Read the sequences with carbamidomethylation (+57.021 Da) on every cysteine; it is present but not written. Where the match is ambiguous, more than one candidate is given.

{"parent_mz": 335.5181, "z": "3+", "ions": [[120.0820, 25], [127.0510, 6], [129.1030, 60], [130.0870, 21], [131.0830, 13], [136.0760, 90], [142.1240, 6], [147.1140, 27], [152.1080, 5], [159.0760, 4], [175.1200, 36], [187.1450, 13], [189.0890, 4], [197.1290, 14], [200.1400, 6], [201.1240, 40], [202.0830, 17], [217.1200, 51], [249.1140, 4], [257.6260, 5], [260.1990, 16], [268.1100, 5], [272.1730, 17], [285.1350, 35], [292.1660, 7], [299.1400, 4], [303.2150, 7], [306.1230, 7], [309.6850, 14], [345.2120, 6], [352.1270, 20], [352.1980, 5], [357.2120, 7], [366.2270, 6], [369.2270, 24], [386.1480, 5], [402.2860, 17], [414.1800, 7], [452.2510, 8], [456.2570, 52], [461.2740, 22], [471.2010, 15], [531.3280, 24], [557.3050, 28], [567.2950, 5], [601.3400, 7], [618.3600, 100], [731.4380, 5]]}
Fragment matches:
131.08 a2
152.11 y2^2
159.08 b2
175.12 y1
303.22 y2
309.69 y5^2
366.23 y6^2
402.29 y3
452.25 y8^2
531.33 y4
601.34 y5-NH3
618.36 y5
731.44 y6
Candidates, best first:
1) TGDISEVKR - confident
Molecular formula: C41H73N13O16; Calculated mass: 1003.5298 Da; Precursor error: +2.6 ppm; Order not fixed by the main ion series: none

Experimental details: Species sampled: Arabidopsis thaliana. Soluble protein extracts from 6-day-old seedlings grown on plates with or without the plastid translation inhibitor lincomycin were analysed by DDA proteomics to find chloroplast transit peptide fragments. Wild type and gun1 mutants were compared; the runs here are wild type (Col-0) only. Conditions of this sample: strain: Col-0; genotype: wild type; material: seedlings (cotyledons); treatment: none (no lincomycin); time: 6 days after sowing; extract: soluble protein fraction. Digestion protease: trypsin. Data acquired on Q Exactive.